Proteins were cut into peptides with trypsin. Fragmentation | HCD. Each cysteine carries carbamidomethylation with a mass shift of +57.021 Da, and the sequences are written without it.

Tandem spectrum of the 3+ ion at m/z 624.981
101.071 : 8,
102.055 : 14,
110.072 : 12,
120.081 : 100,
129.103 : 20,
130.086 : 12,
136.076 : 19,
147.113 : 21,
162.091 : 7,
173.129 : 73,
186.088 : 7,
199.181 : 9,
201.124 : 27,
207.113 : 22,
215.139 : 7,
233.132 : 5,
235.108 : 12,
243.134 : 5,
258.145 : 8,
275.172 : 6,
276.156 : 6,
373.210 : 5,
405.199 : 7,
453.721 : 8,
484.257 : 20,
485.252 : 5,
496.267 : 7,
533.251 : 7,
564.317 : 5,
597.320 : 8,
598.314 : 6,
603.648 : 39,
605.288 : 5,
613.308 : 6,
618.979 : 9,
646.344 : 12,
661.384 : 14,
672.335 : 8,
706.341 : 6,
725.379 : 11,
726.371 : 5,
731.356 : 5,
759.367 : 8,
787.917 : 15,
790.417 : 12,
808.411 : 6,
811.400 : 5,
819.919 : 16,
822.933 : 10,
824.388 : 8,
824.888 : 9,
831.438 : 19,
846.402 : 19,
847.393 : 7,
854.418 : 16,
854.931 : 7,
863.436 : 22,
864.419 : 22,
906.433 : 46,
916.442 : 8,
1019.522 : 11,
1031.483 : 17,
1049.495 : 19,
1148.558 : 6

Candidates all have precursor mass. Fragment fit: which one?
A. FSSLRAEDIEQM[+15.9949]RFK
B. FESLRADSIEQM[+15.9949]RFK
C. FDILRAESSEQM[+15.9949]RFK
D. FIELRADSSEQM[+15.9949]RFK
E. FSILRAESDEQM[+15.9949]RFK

A. For the b and y ions, the match counts are 12 for A, 10 for B, 7 for C, 7 for D and 9 for E.

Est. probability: 0.99
Labelled peaks: {"101.071": "immonium Q", "102.055": "immonium E", "120.081": "immonium F", "129.103": "y1-18", "130.086": "y1-17", "147.113": "y1", "207.113": "a2", "235.108": "b2", "453.721": "b8^2", "484.257": "y7^2", "597.320": "y4", "603.648": "precursor-64^3", "618.979": "precursor-18^3", "661.384": "y5-64", "725.379": "y5", "787.917": "y13-64^2", "811.400": "y13-17^2", "819.919": "y13^2", "831.438": "y14-64^2", "854.418": "y6", "863.436": "y14^2", "906.433": "b8", "1019.522": "b9", "1148.558": "b10"}